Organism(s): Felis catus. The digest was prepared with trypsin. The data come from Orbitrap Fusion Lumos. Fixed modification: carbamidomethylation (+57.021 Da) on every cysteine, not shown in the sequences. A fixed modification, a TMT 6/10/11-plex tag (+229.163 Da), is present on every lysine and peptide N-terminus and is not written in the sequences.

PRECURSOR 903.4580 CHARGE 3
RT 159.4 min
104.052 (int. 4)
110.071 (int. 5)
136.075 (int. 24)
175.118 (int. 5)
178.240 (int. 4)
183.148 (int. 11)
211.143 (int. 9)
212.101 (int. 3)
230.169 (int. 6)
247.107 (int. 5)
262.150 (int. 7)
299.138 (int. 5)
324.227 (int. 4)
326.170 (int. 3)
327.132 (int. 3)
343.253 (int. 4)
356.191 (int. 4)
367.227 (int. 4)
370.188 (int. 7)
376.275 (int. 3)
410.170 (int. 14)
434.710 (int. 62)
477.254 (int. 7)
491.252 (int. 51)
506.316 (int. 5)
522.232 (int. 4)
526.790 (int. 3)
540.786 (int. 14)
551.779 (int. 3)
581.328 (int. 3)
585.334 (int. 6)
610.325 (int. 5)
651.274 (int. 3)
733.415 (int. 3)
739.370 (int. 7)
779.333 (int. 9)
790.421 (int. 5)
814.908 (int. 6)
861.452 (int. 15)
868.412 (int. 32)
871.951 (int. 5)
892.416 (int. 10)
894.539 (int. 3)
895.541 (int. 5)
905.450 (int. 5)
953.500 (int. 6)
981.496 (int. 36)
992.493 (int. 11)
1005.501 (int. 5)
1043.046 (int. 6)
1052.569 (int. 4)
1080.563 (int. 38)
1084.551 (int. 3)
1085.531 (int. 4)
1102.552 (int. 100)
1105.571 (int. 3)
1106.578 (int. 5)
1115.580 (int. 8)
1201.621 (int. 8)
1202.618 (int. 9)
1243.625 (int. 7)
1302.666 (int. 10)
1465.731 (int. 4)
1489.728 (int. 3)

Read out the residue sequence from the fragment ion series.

The precursor m/z of 903.4580 at charge 3+ translates to a neutral mass of 2707.352 Da.

y ladder as read from the C-terminus, with water plus a proton (19.018) as the base:
y1 175.118: +156.100 = R
y2 262.150: +87.032 = S
y4 522.232: +260.082 = a gap consistent with E + M
y5 651.274: +129.042 = E
y6 779.333: +128.059 = Q
y7 892.416: +113.083 = L/I
y8 1005.501: +113.085 = L/I
y9 1102.552: +97.051 = P
y10 1201.621: +99.069 = V
y11 1302.666: +101.045 = T
y12 1465.731: +163.065 = Y
From the last y ion to the intact peptide (MH+): 1242.63 = a gap (residues unknown)

b series, reading in from the N-terminus, initial value a proton (1.007):
b1 367.227: +366.220 = H with the terminal +229.16
b3 610.325: +243.098 = a gap consistent with D + Q, or E + N, or G + W
b4 739.370: +129.045 = E
b5 868.412: +129.042 = E
b6 981.496: +113.084 = L/I
b7 1080.563: +99.067 = V
b8 1243.625: +163.062 = Y

The steps fix H{243.098}EELVYYTVPLLQE{260.082}SR, where a mass stands for residues that they leave open. L = Leu or Ile.

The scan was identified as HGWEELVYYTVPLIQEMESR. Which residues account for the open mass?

GW weighs 243.101, for the gap of 243.098.
ME weighs 260.083, for the gap of 260.082.
Peptide mass: 2707.352 Da (calculated).

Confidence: very strong
Identified fragments:
immonium M 104.052
immonium H 110.071
immonium Y 136.075
y1 175.118
int(PL-CO) 183.148
int(PL) 211.143
cleaved tag 230.169
y2 262.150
int(YY-CO) 299.138
int(PLI) 324.227
int(YY) 327.132
b1 367.227
b4^2 370.188
b5^2 434.710
b6^2 491.252
y4 522.232
b7^2 540.786
y9^2 551.779
int(PLIQE) 581.328
b3 610.325
y5 651.274
b4 739.370
y6 779.333
y13^2 814.908
b5 868.412
y7 892.416
a6 953.500
b6 981.496
y8 1005.501
a7 1052.569
b7 1080.563
y9-H2O 1084.551
y9-NH3 1085.531
y9 1102.552
y10 1201.621
y10 M+1 1202.618
b8 1243.625
y11 1302.666
y12 1465.731
b10-H2O 1489.728